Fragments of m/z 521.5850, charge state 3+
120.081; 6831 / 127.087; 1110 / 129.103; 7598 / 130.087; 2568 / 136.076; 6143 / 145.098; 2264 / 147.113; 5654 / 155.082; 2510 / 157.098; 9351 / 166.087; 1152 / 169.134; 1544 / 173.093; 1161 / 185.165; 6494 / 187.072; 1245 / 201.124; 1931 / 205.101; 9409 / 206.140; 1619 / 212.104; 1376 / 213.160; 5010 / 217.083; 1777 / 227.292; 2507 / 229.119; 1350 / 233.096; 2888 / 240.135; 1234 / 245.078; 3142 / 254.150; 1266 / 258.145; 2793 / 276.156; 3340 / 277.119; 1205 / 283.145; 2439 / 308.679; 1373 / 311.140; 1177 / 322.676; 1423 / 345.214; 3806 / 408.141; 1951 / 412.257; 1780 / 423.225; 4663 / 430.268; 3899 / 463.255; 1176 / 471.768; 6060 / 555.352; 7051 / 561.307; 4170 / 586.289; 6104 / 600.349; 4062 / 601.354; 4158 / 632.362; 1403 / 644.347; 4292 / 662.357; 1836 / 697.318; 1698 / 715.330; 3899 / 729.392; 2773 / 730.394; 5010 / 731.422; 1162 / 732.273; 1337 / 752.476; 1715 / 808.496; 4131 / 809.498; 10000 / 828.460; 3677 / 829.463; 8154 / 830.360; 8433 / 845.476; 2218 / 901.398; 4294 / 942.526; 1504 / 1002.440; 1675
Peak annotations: 147.113 = y1, 276.156 = y2, 423.225 = y3, 586.289 = y4, 715.330 = y5, 830.360 = y6, 901.398 = y7, 1002.440 = y8, 430.268 = b4, 561.307 = b5, 662.357 = b6, 129.103 = y1-H2O, 130.087 = y1-NH3, 258.145 = y2-H2O, 697.318 = y5-H2O, 412.257 = b4-H2O, 644.347 = b6-H2O, 322.676 = b6-H2O++, 408.141 = int DEY, 120.081 = imm F, 136.076 = imm Y
Hits: {"KLSTMTADEYFEK": "confident"}
Modifications: none
Formula: C69H107N15O24S
Theoretical neutral mass: 1561.7334 Da
Precursor mass error: -0.2 ppm
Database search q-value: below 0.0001
Organism: Arabidopsis thaliana
Order not shown by the fragments: K1-T4

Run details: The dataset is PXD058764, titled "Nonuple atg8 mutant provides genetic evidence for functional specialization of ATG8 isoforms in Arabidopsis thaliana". The sample comes from Arabidopsis thaliana. Seedlings in ½ MS or nitrogen-free ½ MS overnight, 50 µM biotin 1 h; streptavidin pull-down, on-bead trypsin digestion; nanoLC C18 120 min gradient, Orbitrap Exploris 480 DDA with FAIMS (CV −45/−60/−75 V). Sample details: strain: Col-0; material: seedlings, 7-day-old; extract: streptavidin pull-down of biotinylated proteins, on-bead trypsin digest. For digestion, trypsin was used. Precursors were fragmented using HCD; instrument: Orbitrap Exploris 480.